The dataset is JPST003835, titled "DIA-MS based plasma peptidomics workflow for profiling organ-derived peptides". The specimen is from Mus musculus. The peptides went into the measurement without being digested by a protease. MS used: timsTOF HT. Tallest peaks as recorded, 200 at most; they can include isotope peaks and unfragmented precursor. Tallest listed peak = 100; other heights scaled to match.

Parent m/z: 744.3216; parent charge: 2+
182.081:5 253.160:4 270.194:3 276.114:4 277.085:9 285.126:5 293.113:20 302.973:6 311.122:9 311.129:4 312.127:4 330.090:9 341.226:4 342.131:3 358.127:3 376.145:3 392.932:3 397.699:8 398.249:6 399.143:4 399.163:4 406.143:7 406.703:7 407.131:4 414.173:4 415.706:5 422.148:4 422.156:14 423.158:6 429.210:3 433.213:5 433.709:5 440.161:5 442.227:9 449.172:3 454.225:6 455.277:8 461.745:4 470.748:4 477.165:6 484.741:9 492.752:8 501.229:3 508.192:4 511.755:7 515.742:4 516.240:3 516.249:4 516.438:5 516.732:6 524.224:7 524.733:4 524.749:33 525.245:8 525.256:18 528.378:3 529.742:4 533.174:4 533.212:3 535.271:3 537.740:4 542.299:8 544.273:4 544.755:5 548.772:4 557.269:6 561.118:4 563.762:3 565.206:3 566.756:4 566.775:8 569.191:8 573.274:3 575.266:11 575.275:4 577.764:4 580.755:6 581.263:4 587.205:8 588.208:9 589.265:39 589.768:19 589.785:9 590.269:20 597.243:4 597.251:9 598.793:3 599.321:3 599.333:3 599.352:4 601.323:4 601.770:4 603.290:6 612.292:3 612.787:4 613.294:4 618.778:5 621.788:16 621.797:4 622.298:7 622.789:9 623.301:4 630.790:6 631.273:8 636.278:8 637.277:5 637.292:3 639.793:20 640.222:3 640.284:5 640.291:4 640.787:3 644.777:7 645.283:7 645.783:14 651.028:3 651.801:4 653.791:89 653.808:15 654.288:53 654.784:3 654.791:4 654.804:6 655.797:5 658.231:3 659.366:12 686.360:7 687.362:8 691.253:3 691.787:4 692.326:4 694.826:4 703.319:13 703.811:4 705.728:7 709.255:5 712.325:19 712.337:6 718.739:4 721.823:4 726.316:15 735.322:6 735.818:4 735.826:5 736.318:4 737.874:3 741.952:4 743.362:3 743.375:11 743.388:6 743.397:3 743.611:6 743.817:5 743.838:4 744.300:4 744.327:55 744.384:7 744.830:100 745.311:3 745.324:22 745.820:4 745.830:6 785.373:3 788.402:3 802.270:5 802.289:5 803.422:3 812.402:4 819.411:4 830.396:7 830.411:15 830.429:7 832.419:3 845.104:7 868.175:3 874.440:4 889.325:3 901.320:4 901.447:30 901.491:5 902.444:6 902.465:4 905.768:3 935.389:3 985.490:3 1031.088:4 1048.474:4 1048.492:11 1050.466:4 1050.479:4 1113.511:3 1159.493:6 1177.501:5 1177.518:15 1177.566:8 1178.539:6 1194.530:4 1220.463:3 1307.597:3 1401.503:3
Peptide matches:
* IRAGGSGSGSAM(ox)EEY, high, 99%
Chemical formula: C59H94N18O25S
Mass error: -4.8 ppm
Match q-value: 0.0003
Species: Mus musculus
Neutral mass: 1486.629 Da
Order taken from the database: I1-R2, G9-S10
Labelled peaks: [(182.081, "y1 +Y"), (311.122, "y2 +E"), (440.161, "y3 +E"), (587.205, "y4 +M(ox)"), (658.231, "y5 +A"), (802.289, "y7 +GS"), (889.325, "y8 +S"), (270.194, "b2 +IR"), (341.226, "b3 +A"), (398.249, "b4 +G"), (455.277, "b5 +G"), (542.299, "b6 +S"), (599.321, "b7 +G"), (686.360, "b8 +S"), (830.411, "b10 +GS"), (415.706, "b10++"), (901.447, "b11 +A"), (1048.492, "b12 +M(ox)"), (524.749, "b12++"), (1177.518, "b13 +E"), (589.265, "b13++"), (653.791, "b14++ +E"), (293.113, "y2-H2O"), (422.156, "y3-H2O"), (569.191, "y4-H2O"), (640.222, "y5-H2O"), (253.160, "b2-NH3"), (812.402, "b10-H2O"), (406.703, "b10-H2O++"), (442.227, "b11-H2O++"), (515.742, "b12-H2O++"), (1159.493, "b13-H2O"), (580.755, "b13-NH3++"), (644.777, "b14-H2O++"), (712.325, "parent-CH4SO++"), (735.322, "parent-H2O++"), (744.327, "parent++"), (277.085, "int. M(ox)E"), (477.165, "int. AM(ox)EE"), (312.127, "y2 M+1"), (423.158, "y3-H2O M+1"), (516.240, "b12-H2O++ M+1"), (589.768, "b13++ M+1"), (590.269, "b13++ M+2"), (645.283, "b14-H2O++ M+1"), (654.288, "b14++ M+1"), (654.784, "b14++ M+2"), (654.791, "b14++ M+2"), (735.818, "parent-H2O++ M+1"), (735.826, "parent-H2O++ M+1"), (736.318, "parent-H2O++ M+2"), (902.444, "b11 M+1")]